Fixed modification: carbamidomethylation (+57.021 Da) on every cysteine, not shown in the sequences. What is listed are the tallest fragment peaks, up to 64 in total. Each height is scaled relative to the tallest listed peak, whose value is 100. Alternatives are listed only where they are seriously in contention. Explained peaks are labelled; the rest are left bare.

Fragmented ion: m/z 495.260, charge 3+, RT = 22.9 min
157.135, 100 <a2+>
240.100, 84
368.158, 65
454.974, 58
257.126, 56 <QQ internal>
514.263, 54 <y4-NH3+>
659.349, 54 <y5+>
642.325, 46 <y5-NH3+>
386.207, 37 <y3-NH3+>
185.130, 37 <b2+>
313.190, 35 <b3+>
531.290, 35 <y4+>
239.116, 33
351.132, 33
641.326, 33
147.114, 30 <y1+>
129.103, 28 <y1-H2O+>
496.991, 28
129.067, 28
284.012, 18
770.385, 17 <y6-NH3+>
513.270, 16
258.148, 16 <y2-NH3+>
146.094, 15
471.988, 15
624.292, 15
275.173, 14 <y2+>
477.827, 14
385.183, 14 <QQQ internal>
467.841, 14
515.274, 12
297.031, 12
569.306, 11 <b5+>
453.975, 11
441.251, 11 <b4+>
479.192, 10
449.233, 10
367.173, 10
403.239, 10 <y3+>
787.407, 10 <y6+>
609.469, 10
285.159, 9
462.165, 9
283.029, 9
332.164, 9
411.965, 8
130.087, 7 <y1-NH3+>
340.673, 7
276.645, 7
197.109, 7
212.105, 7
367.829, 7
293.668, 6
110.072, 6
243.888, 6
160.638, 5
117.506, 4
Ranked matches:
1. ALQQQQQQQQQK (highly likely)
Intensity explained: 49%; Neutral mass: 1482.758 Da; Residues the ladder does not order: A1-L2

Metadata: The sample was taken from Homo sapiens. Digestion enzyme: trypsin. Spectra were acquired by HCD fragmentation.